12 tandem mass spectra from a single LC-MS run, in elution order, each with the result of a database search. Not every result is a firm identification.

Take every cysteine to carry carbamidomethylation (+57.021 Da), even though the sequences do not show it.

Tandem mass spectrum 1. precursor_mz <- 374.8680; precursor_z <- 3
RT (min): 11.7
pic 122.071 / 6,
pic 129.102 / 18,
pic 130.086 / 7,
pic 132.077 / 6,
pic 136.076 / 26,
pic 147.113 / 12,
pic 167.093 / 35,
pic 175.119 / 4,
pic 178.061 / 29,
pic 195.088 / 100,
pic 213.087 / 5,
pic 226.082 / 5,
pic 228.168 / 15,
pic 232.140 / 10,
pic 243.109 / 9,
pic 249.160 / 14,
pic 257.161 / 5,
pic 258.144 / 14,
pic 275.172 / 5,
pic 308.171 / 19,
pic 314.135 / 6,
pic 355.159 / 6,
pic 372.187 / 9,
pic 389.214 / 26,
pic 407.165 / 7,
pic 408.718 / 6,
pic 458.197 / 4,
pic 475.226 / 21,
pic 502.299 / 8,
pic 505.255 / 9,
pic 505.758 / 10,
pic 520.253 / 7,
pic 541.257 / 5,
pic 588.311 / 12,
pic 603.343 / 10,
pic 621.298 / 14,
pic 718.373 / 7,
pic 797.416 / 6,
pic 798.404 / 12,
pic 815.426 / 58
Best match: LGHPDTLNQK
Match confidence: 0.99
Mods: none
Molecular formula: C48H79N15O16
Neutral mass: 1121.582 Da
Order not shown by the fragments: G2-H3
Fragment matches:
  815.426 y7
  389.214 y3
  308.171 b3
  129.102 y1-18
  621.298 b6
  258.144 y2-17
  147.113 y1
  798.404 y7-17
  603.343 y5
  505.758 y9^2 13C
  505.255 y9^2
  372.187 y3-17
  502.299 y4
  520.253 b5
  718.373 y6
  407.165 internal GHPD
  130.086 y1-17
  797.416 y7-18
  314.135 internal PDT
  275.172 y2
  257.161 y2-18

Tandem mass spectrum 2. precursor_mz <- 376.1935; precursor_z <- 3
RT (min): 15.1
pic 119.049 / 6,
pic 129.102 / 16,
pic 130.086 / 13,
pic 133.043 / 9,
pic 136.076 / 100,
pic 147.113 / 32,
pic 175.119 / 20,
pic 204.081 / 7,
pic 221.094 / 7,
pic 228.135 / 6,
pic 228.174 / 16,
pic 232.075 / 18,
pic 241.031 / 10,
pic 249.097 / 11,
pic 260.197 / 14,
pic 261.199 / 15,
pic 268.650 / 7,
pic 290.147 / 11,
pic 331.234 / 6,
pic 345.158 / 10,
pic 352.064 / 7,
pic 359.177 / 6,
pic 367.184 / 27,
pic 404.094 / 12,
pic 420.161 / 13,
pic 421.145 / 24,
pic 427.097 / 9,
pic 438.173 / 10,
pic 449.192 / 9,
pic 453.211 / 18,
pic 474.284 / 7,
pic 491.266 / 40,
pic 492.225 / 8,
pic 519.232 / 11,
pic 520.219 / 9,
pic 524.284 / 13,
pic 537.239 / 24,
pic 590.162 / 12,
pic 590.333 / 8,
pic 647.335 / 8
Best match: QHGDVVCAIK
Match confidence: 0.99
Mods: only the fixed ones
Molecular formula: C47H79N15O15S
Protein: Na(+)/H(+) exchange regulatory cofactor NHE-RF (NHERF1, F7C1X7)
Neutral mass: 1125.559 Da
Order not shown by the fragments: Q1-D4
Fragment matches:
  491.266 y4
  147.113 y1
  537.239 b5
  421.145 b4-17
  129.102 y1-18
  260.197 y2
  420.161 b4-18
  130.086 y1-17
  519.232 b5-18
  249.097 b2-17
  438.173 b4
  345.158 internal CAI
  520.219 b5-17
  133.043 Imm-C(cam)
  590.333 y5
  331.234 y3
  359.177 internal VVC

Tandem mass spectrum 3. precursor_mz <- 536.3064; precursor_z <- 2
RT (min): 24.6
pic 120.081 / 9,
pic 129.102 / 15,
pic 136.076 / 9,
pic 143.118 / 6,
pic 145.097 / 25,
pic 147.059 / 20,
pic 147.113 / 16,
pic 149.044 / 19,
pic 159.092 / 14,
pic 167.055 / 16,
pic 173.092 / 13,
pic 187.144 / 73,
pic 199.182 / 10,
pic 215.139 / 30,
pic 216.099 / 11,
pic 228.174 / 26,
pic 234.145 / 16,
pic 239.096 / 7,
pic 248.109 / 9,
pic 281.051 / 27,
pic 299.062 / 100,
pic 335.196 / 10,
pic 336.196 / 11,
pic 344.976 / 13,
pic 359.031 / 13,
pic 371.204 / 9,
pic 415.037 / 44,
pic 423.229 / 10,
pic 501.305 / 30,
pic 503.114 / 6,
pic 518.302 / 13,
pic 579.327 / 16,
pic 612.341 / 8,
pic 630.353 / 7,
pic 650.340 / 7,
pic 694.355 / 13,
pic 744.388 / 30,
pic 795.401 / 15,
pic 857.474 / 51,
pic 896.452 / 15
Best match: TLLNEPASVK
Match confidence: 0.99
Mods: none
Molecular formula: C47H82N12O16
Protein: Prominin 2 (PROM2, F6U065)
Neutral mass: 1070.598 Da
Order not shown by the fragments: T1-L2, N4-E5, P6-V9
Fragment matches:
  187.144 a2
  857.474 y8
  215.139 b2
  501.305 y5
  744.388 y7
  147.113 y1
  129.102 y1-18
  612.341 y6-18

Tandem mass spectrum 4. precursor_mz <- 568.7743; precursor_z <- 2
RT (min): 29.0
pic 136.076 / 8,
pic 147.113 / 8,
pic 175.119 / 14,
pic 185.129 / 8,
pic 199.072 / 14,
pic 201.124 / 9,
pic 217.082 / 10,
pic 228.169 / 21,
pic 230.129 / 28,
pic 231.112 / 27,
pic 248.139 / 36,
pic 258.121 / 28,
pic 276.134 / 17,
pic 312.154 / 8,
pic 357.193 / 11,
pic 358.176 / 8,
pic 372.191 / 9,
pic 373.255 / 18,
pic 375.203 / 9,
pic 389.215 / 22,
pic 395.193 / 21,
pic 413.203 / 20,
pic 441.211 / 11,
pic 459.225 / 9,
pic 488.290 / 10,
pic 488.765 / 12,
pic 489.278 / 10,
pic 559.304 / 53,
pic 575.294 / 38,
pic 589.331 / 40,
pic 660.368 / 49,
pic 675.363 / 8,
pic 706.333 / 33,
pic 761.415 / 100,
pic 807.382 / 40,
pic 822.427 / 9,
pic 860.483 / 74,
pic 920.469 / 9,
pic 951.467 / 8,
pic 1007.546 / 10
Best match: ESLTMWNQK
Match confidence: 0.99
Mods: none
Molecular formula: C49H77N13O16S
Protein: A-kinase anchoring protein 4 (AKAP4, F6Y5Z4)
Neutral mass: 1135.534 Da
Order not shown by the fragments: E1-S2, N7-Q8
Fragment matches:
  807.382 y6
  575.294 y4
  706.333 y5
  389.215 y3
  395.193 y6-18^2
  413.203 b4-18
  199.072 b2-18
  217.082 b2
  372.191 y3-17
  920.469 y7
  312.154 b3-18
  147.113 y1

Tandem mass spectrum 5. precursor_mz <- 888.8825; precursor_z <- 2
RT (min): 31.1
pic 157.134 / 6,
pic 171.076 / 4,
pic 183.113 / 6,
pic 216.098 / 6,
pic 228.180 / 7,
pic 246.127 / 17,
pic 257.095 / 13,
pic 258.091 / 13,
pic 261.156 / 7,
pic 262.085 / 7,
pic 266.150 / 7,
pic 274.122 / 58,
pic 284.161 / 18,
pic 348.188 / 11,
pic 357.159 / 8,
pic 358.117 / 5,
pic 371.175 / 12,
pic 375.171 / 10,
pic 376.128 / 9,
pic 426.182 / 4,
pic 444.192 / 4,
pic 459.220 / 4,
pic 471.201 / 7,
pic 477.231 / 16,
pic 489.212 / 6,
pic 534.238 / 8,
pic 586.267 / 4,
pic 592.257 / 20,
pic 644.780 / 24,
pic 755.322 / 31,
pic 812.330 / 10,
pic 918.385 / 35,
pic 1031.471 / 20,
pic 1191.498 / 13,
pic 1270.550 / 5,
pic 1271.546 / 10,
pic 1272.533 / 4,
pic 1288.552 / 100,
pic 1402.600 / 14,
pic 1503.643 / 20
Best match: LCTNPCLYYDESNK
Match confidence: 0.99
Mods: only the fixed ones
Molecular formula: C75H113N19O27S2
Neutral mass: 1775.750 Da
Order not shown by the fragments: L1-C2, N13-K14
Fragment matches:
  1288.552 y10
  274.122 b2
  918.385 y7
  755.322 y6
  644.780 y10^2
  1503.643 y12
  592.257 y5
  1031.471 y8
  246.127 a2
  477.231 y4
  1402.600 y11
  258.091 internal PC
  1191.498 y9
  371.175 internal PCL
  348.188 y3
  375.171 b3
  812.330 internal PCLYYD
  376.128 internal CTN
  534.238 internal PCLY
  357.159 b3-18
  262.085 internal CT
  471.201 b4-18
  261.156 y2
  216.098 internal TN
  489.212 b4
  358.117 internal CTN-18
  1270.550 y10-18
  459.220 y4-18
  586.267 b5

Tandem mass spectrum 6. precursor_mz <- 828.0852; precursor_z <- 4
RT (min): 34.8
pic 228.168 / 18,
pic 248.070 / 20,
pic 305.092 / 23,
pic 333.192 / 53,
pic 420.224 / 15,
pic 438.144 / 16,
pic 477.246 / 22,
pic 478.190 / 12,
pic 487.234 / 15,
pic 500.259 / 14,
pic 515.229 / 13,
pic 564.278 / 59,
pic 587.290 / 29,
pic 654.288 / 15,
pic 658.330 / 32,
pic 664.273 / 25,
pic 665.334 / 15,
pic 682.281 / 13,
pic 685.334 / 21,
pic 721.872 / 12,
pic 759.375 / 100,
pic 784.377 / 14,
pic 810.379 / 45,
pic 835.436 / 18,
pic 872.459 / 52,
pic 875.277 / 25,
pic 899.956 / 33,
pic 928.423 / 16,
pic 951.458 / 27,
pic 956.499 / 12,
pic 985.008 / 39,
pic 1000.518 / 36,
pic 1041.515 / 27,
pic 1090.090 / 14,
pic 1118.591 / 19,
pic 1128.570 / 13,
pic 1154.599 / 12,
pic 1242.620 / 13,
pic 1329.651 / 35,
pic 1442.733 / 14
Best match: CPGNCDNGLCTNSCEYEDLVSNCDSLKK
Match confidence: 0.60
Neutral mass: 3308.312 Da
Fragment matches:
  951.458 y8
  875.277 b8
Probably co-isolated: CSGPLGIEGGIISNQQITASSTHR (3+), giving b2 248.070, b3 305.092, y4 500.259, b5 515.229, y5 587.290, y6 658.330, b7 685.334, y7 759.375, y8 872.459, b10 928.423, y9 1000.518, y10 1128.570, y11 1242.620, y12 1329.651, y13 1442.733

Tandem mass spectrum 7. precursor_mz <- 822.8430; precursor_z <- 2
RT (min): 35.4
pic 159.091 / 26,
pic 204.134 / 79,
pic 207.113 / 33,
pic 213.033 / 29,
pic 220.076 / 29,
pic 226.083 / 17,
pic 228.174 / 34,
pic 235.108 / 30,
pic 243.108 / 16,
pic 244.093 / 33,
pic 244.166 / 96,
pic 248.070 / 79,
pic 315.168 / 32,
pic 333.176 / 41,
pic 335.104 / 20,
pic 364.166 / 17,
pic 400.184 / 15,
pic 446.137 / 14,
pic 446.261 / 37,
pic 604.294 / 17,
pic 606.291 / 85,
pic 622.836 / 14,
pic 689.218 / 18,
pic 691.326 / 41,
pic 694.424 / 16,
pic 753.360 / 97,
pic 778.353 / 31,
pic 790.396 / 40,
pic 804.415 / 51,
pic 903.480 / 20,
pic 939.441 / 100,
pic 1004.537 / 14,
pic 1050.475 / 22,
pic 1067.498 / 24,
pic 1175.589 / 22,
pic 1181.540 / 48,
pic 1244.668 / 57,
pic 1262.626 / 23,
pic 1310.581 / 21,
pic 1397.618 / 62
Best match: SCSENQWFCLEGK
Match confidence: 0.99
Mods: only the fixed ones
Molecular formula: C69H101N19O24S2
Protein: Disintegrin and metalloproteinase domain-containing protein 2 (ADAM2, F7CZH8)
Neutral mass: 1643.671 Da
Order not shown by the fragments: S1-C2, G12-K13
Fragment matches:
  939.441 y7
  753.360 y6
  606.291 y5
  248.070 b2
  204.134 y2
  1397.618 y11
  1181.540 y9
  333.176 y3
  446.261 y4
  244.093 internal EN
  315.168 y3-18
  220.076 a2
  159.091 Imm-W
  1067.498 y8
  1050.475 y8-17
  1310.581 y10
  335.104 b3
  689.218 b6-17
  226.083 internal EN-18
  243.108 internal NQ
  446.137 b4-18
Probably co-isolated: FSFSGNTLVSSSADPK (2+), giving b2 235.108, y2 244.166, y6 604.294, y7 691.326, y8 790.396, y9 903.480, y12 1175.589, y13 1262.626

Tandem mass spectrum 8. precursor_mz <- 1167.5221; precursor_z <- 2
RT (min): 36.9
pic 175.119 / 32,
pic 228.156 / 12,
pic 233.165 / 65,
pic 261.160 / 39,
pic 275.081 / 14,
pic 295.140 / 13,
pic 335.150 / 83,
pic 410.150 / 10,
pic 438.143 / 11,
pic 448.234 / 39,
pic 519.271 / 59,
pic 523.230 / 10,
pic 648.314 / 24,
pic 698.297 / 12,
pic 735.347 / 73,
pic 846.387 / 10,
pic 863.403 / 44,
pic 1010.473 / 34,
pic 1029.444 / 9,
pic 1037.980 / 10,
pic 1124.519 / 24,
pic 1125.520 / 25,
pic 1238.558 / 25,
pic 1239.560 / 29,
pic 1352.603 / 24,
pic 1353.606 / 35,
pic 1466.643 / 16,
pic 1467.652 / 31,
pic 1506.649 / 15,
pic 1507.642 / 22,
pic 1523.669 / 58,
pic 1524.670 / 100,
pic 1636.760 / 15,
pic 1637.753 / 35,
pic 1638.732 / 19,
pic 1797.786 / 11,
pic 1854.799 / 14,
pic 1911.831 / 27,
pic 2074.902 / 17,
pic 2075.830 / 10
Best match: FIYGGCLGNNNNFQSEAICR
Match confidence: 0.99
Mods: only the fixed ones
Molecular formula: C99H148N30O32S2
Neutral mass: 2333.030 Da
Order not shown by the fragments: F1-I2, Y3-C6
Fragment matches:
  1524.670 y13 13C
  335.150 y2
  735.347 y6
  233.165 a2
  519.271 y4
  1523.669 y13
  863.403 y7
  448.234 y3
  261.160 b2
  1353.606 y11 13C
  1010.473 y8
  175.119 y1
  1239.560 y10 13C
  1238.558 y10
  1125.520 y9 13C
  1352.603 y11
  1124.519 y9
  648.314 y5
  1507.642 y13-17 13C
  1466.643 y12
  1636.760 y14
  1506.649 y13-17
  275.081 internal GGC
  698.297 b6
  438.143 internal YGGC
  846.387 y7-17

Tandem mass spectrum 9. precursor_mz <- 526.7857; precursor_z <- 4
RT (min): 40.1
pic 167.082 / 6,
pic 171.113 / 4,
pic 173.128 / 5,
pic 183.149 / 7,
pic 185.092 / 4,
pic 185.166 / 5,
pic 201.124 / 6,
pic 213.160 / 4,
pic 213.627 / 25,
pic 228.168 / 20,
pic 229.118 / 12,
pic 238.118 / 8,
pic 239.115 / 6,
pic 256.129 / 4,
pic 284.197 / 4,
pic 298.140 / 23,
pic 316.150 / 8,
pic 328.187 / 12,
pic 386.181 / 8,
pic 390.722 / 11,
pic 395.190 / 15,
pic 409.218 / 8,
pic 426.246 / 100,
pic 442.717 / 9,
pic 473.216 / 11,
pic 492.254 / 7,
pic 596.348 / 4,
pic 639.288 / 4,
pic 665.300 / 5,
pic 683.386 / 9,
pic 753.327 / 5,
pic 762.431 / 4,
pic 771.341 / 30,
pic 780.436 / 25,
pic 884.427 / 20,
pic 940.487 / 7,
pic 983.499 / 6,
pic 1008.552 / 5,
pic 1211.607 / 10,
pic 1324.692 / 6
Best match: THFSPSNIVLDLPSAVPGPR
Match confidence: 0.99
Mods: none
Molecular formula: C95H150N26O28
Protein: Sulfhydryl oxidase (QSOX1, A0A9L0S1K0)
Neutral mass: 2103.114 Da
Order not shown by the fragments: T1-H2, P5-N7, A15-V16, P17-R20
Fragment matches:
  426.246 y4
  771.341 b7
  780.436 y8
  213.627 y4^2
  884.427 b8
  328.187 internal VLD
  229.118 internal LD
  390.722 y8^2
  473.216 b4
  1211.607 b11
  442.717 b8^2
  683.386 y7
  386.181 b3
  409.218 y4-17
  238.118 internal PSA-18
  492.254 b9^2
  1324.692 b12
  167.082 internal SP-18
  201.124 internal LD-28
  239.115 b2
  983.499 b9
  185.166 internal IV-28
  753.327 b7-18
  1008.552 y10
  762.431 y8-18
  171.113 internal AV
  185.092 internal SP
  256.129 internal PSA
  213.160 internal IV
  596.348 y6
  639.288 b6-18

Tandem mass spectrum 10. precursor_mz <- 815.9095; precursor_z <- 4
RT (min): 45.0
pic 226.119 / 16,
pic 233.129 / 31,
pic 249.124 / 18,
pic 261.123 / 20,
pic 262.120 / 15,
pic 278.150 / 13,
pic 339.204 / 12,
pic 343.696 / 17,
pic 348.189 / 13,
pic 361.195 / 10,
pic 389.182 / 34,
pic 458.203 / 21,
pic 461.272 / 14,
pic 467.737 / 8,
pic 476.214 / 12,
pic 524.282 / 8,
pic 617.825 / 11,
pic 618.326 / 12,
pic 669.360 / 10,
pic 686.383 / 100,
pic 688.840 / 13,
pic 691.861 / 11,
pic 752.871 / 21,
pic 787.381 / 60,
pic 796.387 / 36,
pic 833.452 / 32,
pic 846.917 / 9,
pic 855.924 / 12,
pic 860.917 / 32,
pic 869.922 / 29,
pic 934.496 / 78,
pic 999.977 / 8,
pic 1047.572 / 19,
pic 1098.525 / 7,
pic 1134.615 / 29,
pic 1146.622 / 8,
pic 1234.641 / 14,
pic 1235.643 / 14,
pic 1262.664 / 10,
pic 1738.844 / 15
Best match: FNVLHWHIVDDQSFPYQSITFPQLSNK
Match confidence: 0.99
Mods: none
Molecular formula: C153H218N38O42
Protein: Beta-hexosaminidase (HEXB, F6VE62)
Neutral mass: 3259.609 Da
Order not shown by the fragments: F1-N2, V3-H7, P15-Y16, S18-I19, P22-Q23, S25-K27
Fragment matches:
  686.383 y6
  934.496 y8
  787.381 b13-18^2
  796.387 b13^2
  389.182 internal PYQ
  860.917 b14-18^2
  833.452 y7
  233.129 internal PY-28
  1134.615 y10
  869.922 b14^2
  752.871 b12^2
  261.123 internal PY
  249.124 internal TF
  343.696 y6^2
  226.119 internal PQ
  262.120 b2
  1738.844 b14
  461.272 y4
  348.189 y3
  688.840 b11^2
  339.204 internal PQL
  476.214 internal PYQS
  669.360 y6-17
  1262.664 y11
  1146.622 b9
  524.282 b8^2
  467.737 b7^2
  999.977 b16^2
  1098.525 b18-18^2

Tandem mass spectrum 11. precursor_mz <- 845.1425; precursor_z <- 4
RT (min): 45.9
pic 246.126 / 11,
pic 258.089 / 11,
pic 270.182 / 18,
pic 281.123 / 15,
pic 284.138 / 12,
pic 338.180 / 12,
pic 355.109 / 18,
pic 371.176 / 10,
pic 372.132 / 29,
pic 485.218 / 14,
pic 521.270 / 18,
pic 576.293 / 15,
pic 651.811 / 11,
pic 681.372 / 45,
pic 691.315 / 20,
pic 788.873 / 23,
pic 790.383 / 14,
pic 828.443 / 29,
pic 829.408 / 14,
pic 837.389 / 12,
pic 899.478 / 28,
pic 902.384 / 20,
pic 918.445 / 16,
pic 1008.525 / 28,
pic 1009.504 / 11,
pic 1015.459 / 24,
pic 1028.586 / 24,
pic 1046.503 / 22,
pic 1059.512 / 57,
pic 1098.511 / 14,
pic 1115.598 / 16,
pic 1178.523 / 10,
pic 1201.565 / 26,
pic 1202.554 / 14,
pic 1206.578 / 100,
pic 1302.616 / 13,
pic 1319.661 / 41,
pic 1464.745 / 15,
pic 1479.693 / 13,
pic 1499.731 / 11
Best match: HFIQDTCLYECSPNLGPWIQQVDQSWR
Match confidence: 0.90
Mods: only the fixed ones
Molecular formula: C150H217N41O45S2
Neutral mass: 3376.541 Da
Order not shown by the fragments: H1-C7, E10-L15, G16-I19, Q24-R27
Fragment matches:
  1015.459 b8
  1046.503 y8
  902.384 b7
  691.315 y5
  918.445 y7
  576.293 y4
  790.383 y6
  1499.731 y12
  1178.523 b9

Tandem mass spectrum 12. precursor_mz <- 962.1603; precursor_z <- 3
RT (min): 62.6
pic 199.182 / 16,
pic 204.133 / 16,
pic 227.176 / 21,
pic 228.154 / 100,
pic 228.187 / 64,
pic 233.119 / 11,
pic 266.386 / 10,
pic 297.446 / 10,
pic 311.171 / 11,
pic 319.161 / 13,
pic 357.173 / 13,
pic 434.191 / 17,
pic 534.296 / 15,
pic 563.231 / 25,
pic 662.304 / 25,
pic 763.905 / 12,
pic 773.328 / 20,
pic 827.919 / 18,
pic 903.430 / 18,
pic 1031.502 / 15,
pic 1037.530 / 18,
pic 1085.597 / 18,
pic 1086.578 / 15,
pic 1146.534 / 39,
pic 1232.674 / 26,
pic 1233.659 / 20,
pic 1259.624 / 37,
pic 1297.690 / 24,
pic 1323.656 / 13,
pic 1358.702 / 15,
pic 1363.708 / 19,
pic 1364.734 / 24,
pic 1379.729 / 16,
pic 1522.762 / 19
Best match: LIIQGTTQTEFFFVIDQLQVEDDGK
Match confidence: 0.99
Mods: none
Molecular formula: C131H202N30O43
Protein: Polymeric immunoglobulin receptor (PIGR, A0A9L0T780)
Neutral mass: 2883.459 Da
Order not shown by the fragments: I3-E10, L18-Q19, G24-K25
Fragment matches:
  1146.534 y10
  1259.624 y11
  1232.674 b11
  662.304 y6
  563.231 y5
  227.176 b2
  773.328 y7-17
  903.430 y8
  1085.597 b10
  434.191 y4
  204.133 y2
  1379.729 b12
  199.182 a2
  1358.702 y12
  1031.502 y9
  319.161 y3

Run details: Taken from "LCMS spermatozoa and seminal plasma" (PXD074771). The sample analysed here came from Equus caballus. Ejaculates separated into seminal plasma and sperm pellet; proteins digested and analysed by Vanquish nanoLC with Orbitrap Exploris 240 in DDA mode; Sequest HT search against horse UniProt proteome, 1% FDR. The sample: material: seminal plasma. Proteins were proteolysed with trypsin. Precursor fragmentation: HCD.